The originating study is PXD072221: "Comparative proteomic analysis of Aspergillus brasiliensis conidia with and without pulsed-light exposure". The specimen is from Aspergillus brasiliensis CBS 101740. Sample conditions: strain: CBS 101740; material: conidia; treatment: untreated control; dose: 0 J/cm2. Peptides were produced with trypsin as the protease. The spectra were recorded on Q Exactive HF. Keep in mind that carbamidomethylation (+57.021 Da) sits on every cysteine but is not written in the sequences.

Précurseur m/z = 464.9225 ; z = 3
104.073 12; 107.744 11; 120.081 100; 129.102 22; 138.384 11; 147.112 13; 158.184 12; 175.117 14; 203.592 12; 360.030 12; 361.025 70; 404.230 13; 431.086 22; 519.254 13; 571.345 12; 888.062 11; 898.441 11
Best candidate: KLTEVFGVDWAK [high]
Chemical formula: C66H101N15O18 | Theoretical neutral mass: 1391.7449 Da | Mass error: +0.6 ppm | Share of listed intensity explained: 47% | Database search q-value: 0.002 | Source protein: Phosphatase PP2A regulatory subunit A/Splicing factor 3B subunit 1-like HEAT repeat domain-containing protein (ASPBRDRAFT_31397, A0A1L9UFR0) | Neutral mass: 1391.746 Da | Stretches of unproven order: K1-V5, F6-V8, W10-A11
Identified fragments:
  147.112 y1
  404.230 y3
  519.254 y4
  571.345 b5
  129.102 y1-H2O
  120.081 imm(F)